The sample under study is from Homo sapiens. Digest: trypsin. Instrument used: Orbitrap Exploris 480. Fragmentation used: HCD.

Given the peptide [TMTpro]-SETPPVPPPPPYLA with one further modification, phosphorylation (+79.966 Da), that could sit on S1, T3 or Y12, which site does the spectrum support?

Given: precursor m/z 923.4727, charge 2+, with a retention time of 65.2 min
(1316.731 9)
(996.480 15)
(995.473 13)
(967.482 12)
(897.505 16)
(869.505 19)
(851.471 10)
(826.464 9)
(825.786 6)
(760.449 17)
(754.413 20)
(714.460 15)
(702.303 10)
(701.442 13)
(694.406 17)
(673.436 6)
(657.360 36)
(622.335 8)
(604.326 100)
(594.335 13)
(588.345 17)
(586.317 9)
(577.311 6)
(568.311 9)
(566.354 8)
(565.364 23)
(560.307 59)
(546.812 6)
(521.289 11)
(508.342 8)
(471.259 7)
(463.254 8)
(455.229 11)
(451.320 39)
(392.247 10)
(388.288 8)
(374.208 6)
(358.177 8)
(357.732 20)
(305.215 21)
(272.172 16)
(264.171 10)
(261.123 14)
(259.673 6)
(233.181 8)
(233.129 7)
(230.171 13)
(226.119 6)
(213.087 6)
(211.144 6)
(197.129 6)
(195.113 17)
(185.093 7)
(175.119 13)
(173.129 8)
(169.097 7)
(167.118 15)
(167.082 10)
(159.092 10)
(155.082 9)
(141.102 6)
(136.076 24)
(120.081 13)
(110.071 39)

The residue carrying it is T3: [TMTpro]-SET[Phospho]PPVPPPPPYLA. Agreement with b1 at 392.247 and b2 at 521.289 is found for T3 but not for S1. Agreement with y5 at 560.307, y6 at 657.360 and y7 at 754.413 is found for T3 but not for Y12.

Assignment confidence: firm
Peak assignments: 136.076 [immonium Y], 305.215 [intact tag], 358.177 [internal PPY], 374.208 [internal PYL], 392.247 [b1], 455.229 [internal PPPY], 463.254 [y4], 471.259 [internal PPYL], 521.289 [b2], 560.307 [y5], 568.311 [internal PPPYL], 604.326 [b3-98], 657.360 [y6], 702.303 [b3], 754.413 [y7], 851.471 [y8], 897.505 [b6-98], 967.482 [a6], 995.473 [b6], 996.480 [b6 13C]